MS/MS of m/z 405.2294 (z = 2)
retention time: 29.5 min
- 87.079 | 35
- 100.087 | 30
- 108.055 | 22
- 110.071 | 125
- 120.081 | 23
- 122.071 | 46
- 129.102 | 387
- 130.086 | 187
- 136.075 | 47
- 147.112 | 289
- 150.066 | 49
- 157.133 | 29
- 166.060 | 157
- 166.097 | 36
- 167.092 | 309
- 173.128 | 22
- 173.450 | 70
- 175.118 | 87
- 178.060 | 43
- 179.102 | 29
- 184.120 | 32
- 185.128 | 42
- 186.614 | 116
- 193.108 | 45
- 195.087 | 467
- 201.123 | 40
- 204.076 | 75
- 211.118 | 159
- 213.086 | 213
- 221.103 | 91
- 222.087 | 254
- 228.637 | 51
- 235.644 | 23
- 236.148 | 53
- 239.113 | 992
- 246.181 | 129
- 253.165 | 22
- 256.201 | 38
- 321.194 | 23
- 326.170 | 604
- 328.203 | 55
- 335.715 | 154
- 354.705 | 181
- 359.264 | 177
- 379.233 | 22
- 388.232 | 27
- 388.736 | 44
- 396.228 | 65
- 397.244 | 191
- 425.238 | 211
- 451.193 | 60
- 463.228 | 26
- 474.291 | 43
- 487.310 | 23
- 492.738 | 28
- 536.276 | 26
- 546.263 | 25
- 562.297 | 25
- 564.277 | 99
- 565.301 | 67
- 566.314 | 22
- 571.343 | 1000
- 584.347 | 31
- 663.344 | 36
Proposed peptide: THPDLVK (fairly high, 90%); THPDIVK (very low, 10%)
These differ only by I and L, which have the same mass.
Modified residues: none | Molecular formula: C36H60N10O11 | Share of listed intensity explained: 62% | Bond coverage: 6 of 6 | Precursor neutral mass: 808.444 Da
Annotation under the best match: 110.071 (immonium H) | 129.102 (y1-H2O) | 130.086 (y1-NH3) | 147.112 (y1) | 211.118 (a2) | 213.086 (int(PD)) | 221.103 (b2-H2O) | 239.113 (b2) | 246.181 (y2) | 326.170 (int(PDL)) | 354.705 (y6(2+)) | 359.264 (y3) | 425.238 (int(PDLV)) | 451.193 (b4) | 463.228 (int(HPDL)) | 474.291 (y4) | 546.263 (b5-H2O) | 564.277 (b5) | 571.343 (y5) | 663.344 (b6)

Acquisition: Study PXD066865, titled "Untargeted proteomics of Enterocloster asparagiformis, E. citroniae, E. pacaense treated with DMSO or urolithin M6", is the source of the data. The proteins were cleaved with trypsin. Spectrometer: Orbitrap Fusion.